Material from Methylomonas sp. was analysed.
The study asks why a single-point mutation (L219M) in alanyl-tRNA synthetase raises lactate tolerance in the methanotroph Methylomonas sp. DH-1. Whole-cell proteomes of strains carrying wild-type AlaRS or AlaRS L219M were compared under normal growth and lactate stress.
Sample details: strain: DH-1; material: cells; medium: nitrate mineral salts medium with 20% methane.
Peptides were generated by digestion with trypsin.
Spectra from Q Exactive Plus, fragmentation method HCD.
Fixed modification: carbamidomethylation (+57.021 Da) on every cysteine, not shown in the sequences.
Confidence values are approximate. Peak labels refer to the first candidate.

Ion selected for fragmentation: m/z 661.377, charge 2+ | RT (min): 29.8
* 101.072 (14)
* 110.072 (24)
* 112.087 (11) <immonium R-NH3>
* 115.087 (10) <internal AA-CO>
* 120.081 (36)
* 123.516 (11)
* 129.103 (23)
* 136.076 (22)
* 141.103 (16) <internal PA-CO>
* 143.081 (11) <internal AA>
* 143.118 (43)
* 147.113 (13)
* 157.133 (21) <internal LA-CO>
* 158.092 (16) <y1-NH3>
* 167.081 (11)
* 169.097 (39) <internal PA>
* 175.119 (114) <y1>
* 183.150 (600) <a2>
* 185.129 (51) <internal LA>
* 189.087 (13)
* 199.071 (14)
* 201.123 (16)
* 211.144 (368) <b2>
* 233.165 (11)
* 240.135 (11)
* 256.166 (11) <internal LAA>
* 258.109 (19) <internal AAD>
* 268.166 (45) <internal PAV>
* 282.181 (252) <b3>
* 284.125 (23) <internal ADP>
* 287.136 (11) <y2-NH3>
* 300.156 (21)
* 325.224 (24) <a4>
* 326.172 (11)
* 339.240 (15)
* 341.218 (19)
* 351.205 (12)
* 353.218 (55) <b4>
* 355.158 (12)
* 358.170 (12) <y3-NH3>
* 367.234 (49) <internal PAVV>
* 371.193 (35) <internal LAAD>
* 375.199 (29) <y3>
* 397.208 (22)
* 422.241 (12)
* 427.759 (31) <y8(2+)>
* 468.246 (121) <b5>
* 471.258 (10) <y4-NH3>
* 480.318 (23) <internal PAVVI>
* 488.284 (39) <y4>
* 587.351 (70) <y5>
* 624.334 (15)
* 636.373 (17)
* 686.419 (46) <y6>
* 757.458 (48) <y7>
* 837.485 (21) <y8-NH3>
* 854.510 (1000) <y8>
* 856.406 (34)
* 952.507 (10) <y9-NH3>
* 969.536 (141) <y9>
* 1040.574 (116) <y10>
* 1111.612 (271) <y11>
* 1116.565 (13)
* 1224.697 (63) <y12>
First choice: PLAADPAVVIAER, 99%
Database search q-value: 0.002
Source protein: Na(+)-translocating NADH-quinone reductase subunit A (nqrA, A0AA91I650)
Protein positions: 159-171
Observed mass: 1320.739 Da